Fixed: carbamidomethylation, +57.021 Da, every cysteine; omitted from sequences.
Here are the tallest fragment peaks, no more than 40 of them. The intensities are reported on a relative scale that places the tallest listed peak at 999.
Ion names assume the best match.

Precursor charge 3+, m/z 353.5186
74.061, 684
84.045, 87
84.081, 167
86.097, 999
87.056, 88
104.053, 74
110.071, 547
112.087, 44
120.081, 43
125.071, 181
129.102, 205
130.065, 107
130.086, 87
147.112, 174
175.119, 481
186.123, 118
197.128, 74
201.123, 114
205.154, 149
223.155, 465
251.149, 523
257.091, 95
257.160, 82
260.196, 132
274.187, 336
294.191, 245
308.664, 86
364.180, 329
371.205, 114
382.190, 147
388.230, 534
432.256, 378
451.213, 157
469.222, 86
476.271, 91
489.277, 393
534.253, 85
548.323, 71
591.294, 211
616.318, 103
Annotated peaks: 74.06: Imm-T, 86.10: Imm-L/I, 87.06: Imm-N, 104.05: Imm-M, 110.07: Imm-H, 112.09: Imm-R-NH3, 175.12: y1, 223.16: a2, 251.15: b2, 257.16: y2-NH3, 274.19: y2, 364.18: b3-H2O, 371.21: y3-NH3, 382.19: b3, 388.23: y3, 451.21: b4-H2O, 469.22: b4, 489.28: y4
Proposed sequence: HIMSTTNVR
How sure: almost certain, 99%
Elemental formula: C43H75N15O14S
Calculated mass: 1057.5339 Da
Precursor error: +0.1 ppm
Bonds covered: 7 of 8
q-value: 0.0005
Species: Mus musculus
Precursor neutral mass: 1057.534 Da

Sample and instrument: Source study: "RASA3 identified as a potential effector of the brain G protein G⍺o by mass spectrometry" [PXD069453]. Organism of origin: Mus musculus. The sample: material: whole brain lysate immunoprecipitate; treatment: anti-Gαo IP, GTPγS; dose: 100 µM nucleotide; extract: gel plug in-gel tryptic digest. Protease: trypsin. Fragmentation: HCD; instrument: Q Exactive Plus.